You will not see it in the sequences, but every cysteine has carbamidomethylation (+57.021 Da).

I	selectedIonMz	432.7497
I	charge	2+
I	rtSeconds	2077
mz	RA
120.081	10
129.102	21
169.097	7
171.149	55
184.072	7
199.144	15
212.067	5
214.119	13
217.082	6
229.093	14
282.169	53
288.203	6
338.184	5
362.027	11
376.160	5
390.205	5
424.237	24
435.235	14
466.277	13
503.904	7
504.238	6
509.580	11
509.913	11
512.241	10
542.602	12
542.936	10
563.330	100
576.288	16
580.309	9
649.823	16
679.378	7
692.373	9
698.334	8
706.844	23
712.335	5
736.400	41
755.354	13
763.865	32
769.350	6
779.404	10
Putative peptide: KGVYELR
Confidence in the match: strong
Modified residues: none | Formula: C39H65N11O11 | Monoisotopic mass: 863.4865 Da | Precursor error: -1.9 ppm | Explained intensity: 14% | Bonds covered: 4 of 6 | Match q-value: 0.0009 | Source protein: Large ribosomal subunit protein eL22 (rpl22, Q09668) | Location: 98-104 | Organism: Schizosaccharomyces pombe
Annotation: {"288.203": "y2 +LR", "580.309": "y4 +YE", "679.378": "y5 +V", "736.400": "y6 +G", "169.097": "b2-NH3", "424.237": "p-NH3^2"}
Another precursor seems to contribute: VVNNFKDESEPYRK (4+), giving b2 199.144, y3 466.277, y4 563.330, y5 692.373, y6 779.404

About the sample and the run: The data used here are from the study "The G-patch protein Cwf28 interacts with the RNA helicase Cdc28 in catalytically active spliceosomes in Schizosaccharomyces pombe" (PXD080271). Taxon: Schizosaccharomyces pombe. Recorded for this sample: strain: h- cwf28-TAP::KanMX4; genotype: Cwf28 C-terminally TAP-tagged; material: tandem affinity purification eluate from cells; treatment: bait: Cwf28-TAP; medium: YE + 5S, 32 °C; extract: tandem affinity purification, tryptic digest. Cleaved with trypsin. Fragmentation by HCD; spectra measured on LTQ Orbitrap Elite.